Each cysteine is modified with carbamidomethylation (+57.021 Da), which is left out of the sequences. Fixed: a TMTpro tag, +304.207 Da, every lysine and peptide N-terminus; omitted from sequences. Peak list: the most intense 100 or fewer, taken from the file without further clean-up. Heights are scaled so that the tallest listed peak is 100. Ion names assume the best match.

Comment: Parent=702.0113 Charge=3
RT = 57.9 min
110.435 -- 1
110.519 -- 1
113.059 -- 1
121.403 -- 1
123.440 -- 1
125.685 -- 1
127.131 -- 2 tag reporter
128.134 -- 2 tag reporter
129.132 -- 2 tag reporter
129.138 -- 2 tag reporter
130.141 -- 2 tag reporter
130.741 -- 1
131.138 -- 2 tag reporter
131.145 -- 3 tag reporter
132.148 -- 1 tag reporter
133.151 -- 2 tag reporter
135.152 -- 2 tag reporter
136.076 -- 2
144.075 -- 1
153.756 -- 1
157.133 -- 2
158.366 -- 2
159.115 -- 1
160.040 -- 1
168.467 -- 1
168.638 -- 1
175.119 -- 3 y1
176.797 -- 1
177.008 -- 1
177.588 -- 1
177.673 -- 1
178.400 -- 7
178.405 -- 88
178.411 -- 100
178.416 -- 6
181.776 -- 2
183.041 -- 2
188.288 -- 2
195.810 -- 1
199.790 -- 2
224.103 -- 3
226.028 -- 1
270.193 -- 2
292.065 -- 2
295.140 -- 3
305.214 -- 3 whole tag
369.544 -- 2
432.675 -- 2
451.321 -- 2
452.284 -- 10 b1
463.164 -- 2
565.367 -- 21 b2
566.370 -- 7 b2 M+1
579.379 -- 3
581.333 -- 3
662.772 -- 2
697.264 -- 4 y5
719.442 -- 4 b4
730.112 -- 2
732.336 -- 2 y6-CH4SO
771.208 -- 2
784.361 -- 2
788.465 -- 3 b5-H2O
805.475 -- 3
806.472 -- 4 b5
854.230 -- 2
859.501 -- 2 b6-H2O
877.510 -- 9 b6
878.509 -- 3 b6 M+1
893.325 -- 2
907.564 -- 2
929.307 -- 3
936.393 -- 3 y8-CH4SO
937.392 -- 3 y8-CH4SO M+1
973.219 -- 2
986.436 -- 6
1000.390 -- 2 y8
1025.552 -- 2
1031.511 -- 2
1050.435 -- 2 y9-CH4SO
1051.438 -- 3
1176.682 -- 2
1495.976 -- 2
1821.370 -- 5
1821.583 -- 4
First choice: FIPGSALNGM[Oxidation]VEMM[Oxidation]DR - about even, 60%; alternatively FIPGSALNGM[Oxidation]VEM[Oxidation]MDR - less likely, 35%
Source protein: Isoleucine--tRNA ligase, mitochondrial (IARS2, Q9NSE4) | Residues: 501-516 | Taxon: Homo sapiens

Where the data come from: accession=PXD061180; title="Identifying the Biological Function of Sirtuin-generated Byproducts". This one is from Homo sapiens. The sample: strain: HCT116; material: cell lysate; extract: soluble fraction after 48-58 °C heat gradient; multiplexed treatments: water control, O-acetyl-ADP-ribose, ADP-ribose, nicotinamide, NAD, AMP (1 mM each). Protein cleavage by trypsin. MS instrument: Orbitrap Fusion Lumos | fragmentation: HCD.